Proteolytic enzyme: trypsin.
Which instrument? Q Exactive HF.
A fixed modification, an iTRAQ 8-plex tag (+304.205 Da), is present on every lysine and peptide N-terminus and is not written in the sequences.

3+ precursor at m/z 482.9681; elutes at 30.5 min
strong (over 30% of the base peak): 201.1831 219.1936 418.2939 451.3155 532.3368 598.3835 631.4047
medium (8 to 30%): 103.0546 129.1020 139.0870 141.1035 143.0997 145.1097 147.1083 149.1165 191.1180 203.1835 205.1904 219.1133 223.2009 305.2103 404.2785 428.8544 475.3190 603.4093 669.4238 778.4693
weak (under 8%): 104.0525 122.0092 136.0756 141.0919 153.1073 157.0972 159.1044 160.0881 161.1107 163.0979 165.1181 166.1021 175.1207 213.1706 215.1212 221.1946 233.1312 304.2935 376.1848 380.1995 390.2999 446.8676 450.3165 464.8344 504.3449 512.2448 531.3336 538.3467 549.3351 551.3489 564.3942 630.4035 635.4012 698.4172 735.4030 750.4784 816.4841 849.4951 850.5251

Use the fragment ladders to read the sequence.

The neutral mass of the precursor (m/z 482.9681, 3+) is 1445.882 Da.

y series, C-terminal end first, starting from the mass of water plus a proton (19.018):
y1 451.3155: +432.2977 = K(+304.21)
y2 598.3835: +147.0680 = F
y3 669.4238: +71.0403 = A
y4 816.4841: +147.0603 = F
Between the last y ion and the whole peptide (MH+): 630.41 = a stretch of undetermined residues

The b ions, taken from the N-terminus, build up from a proton (1.007):
b1 418.2939: +417.2866 = L/I with the terminal +304.21
b2 475.3190: +57.0251 = G
b3 532.3368: +57.0178 = G
b4 631.4047: +99.0679 = V
b5 778.4693: +147.0646 = F
Subtracting water and the last b ion from MH+: 650.41 = a stretch of undetermined residues

Spectrum assigned to IGGVFAFK (calc. 1445.886 Da). The ladders do not distinguish L from I.

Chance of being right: 99%
Explained peaks: 129.1020 = internal GV-CO; 157.0972 = internal GV; 191.1180 = internal FA-CO; 219.1133 = internal FA; 305.2103 = cleaved tag; 390.2999 = a1; 418.2939 = b1; 451.3155 = y1; 475.3190 = b2; 504.3449 = a3; 532.3368 = b3; 598.3835 = y2; 603.4093 = a4; 631.4047 = b4; 669.4238 = y3; 750.4784 = a5; 778.4693 = b5; 816.4841 = y4